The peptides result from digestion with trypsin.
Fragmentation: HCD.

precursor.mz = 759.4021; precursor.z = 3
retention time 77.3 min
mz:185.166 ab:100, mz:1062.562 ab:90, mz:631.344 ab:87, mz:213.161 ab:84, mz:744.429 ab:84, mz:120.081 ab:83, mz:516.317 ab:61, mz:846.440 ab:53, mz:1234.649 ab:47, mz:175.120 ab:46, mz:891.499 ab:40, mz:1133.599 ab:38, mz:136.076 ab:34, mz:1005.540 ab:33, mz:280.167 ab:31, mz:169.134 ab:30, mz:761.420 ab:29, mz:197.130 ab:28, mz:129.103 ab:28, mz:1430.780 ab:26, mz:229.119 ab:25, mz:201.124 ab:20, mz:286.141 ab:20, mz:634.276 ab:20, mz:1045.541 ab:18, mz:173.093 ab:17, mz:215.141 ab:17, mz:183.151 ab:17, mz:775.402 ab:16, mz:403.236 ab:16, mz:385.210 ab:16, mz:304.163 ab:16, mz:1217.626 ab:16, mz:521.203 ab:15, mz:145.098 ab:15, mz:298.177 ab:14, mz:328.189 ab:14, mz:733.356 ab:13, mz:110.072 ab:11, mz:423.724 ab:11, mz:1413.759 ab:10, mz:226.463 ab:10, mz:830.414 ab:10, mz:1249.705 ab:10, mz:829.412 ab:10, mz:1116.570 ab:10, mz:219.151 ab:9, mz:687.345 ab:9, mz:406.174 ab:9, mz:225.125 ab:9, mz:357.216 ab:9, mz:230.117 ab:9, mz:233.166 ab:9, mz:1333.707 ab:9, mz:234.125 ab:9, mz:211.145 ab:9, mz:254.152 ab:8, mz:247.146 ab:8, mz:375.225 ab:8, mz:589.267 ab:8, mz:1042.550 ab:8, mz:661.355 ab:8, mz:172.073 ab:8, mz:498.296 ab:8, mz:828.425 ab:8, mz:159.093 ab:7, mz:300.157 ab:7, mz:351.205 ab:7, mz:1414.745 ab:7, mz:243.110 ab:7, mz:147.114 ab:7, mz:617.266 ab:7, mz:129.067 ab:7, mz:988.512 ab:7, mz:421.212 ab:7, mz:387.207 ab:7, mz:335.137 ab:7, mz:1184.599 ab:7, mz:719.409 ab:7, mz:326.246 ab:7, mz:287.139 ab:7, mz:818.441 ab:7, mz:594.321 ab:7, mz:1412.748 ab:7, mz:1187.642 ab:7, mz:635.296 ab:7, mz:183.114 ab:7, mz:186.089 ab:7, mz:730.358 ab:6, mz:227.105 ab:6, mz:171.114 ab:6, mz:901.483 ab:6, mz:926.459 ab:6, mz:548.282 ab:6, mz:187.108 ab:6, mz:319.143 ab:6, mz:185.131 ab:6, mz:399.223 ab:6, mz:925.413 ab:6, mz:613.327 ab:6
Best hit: IVLDGYNAPVTAGNFIDLVER
Reliability: 0.99
Close rivals: none
Molecular formula: C103H162N26O32
Cleavages seen: 18 of 20
Assignments: a2 (185.166), y9 (1062.562), y5 (631.344), b2 (213.161), y6 (744.429), immonium F (120.081), y4 (516.317), b8 (846.440), y11 (1234.649), y1 (175.120), y7 (891.499), y10 (1133.599), immonium Y (136.076), y8 (1005.540), internal PVT-H2O (280.167), internal PV-CO (169.134), internal PV (197.130), y13 (1430.780), internal LD (229.119), internal VT (201.124), internal LDG (286.141), y9-NH3 (1045.541), internal TA (173.093), b7 (775.402), y3 (403.236), internal VLDG (385.210), y2 (304.163), y11-NH3 (1217.626), internal TA-CO (145.098), internal PVT (298.177), internal VLD (328.189), y13-H2O M+1 (1413.759), b8-NH3 M+1 (830.414), b8-NH3 (829.412), y10-NH3 (1116.570), internal GYNA (406.174), internal TAG (230.117), y12 (1333.707), b6 (661.355), internal GN (172.073), b5 (498.296), b8-H2O (828.425), internal AGN (243.110), internal AG (129.067), y8-NH3 (988.512), internal GYN (335.137), b3 (326.246), y2-NH3 (287.139), a8 (818.441), y13-H2O (1412.748), internal VT-H2O (183.114), internal NA (186.089), b9-NH3 (926.459), internal GNF (319.143), y5-H2O (613.327)